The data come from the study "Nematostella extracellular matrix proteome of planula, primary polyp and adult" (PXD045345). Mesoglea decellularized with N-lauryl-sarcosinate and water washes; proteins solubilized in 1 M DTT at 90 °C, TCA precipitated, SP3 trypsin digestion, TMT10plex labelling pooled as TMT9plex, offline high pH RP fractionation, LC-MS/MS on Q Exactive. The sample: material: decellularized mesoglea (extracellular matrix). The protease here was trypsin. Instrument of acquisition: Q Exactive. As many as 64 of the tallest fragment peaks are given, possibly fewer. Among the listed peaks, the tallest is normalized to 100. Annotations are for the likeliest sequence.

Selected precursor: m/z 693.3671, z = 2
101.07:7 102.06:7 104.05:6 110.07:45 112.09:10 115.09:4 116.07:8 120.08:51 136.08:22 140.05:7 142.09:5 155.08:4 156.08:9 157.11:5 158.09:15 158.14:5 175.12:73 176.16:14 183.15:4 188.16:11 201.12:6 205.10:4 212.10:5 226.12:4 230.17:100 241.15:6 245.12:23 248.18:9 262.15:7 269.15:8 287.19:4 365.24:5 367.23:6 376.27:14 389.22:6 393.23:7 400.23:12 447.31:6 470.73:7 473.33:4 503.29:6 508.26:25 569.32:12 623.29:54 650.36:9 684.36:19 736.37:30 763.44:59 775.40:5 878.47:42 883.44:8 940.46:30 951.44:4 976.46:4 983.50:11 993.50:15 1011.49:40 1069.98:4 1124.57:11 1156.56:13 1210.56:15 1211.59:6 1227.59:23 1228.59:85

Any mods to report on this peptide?
Modified: yes (a TMT 6/10/11-plex tag on the N-terminus).

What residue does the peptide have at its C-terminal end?
R, arginine.

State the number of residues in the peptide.
The peptide has 10 residues.

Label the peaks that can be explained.
175.12	y(1)
262.15	y(2)
503.29	y(5)
650.36	y(6)
763.44	y(7)
878.47	y(8)
993.50	y(9)
393.23	b(1)
508.26	b(2)
623.29	b(3)
736.37	b(4)
883.44	b(5)
940.46	b(6)
1011.49	b(7)
1124.57	b(8)
157.11	y(1)-H2O
158.09	y(1)-NH3
245.12	y(2)-NH3
976.46	y(9)-NH3
365.24	a(1)
983.50	a(7)
684.36	p-H2O^2
201.12	IS internal
205.10	FG internal
389.22	IFGA internal
112.09	imm. R-NH3
120.08	imm. F
136.08	imm. Y
230.17	whole tag

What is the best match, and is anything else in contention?
[+229.1629]-YDDIFGAISR
ID confidence: 99%